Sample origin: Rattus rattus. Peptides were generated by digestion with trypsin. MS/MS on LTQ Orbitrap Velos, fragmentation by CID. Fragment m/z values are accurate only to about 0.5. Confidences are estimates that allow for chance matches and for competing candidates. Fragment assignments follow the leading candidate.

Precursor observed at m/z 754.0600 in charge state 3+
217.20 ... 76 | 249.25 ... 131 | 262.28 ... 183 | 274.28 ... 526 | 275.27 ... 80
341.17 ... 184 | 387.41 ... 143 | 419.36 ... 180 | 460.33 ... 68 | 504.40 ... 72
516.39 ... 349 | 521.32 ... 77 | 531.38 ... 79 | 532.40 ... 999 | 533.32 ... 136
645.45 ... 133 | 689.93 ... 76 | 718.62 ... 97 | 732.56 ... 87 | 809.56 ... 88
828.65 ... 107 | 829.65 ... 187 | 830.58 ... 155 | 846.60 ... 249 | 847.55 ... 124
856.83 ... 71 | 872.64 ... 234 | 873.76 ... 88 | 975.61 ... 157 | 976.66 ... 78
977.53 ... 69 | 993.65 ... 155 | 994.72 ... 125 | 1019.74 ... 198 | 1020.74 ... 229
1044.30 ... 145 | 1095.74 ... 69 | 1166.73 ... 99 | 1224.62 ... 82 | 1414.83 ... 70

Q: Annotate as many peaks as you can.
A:
y2 +VR	274.28
y3 +I	387.41
y4 +E	516.39
y5 +E	645.45
y6 +S	732.56
y7 +N	846.60
y8 +F	993.65
b1 +(+304.21)-N	419.36
b2 +I	532.40
b5 +PQD	872.64
b6 +F	1019.74
b7 +F	1166.73
b9 +TF	1414.83
y8-H2O	975.61
a2	504.40
b2+i	533.32
y7+i	847.55
b5+i	873.76
y8-H2O+i	976.66
y8+i	994.72

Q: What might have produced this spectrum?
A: {"(+304.21)-NIPQDFFTFNSEEIVR": "probable"}

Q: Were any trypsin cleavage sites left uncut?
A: The peptide contains none.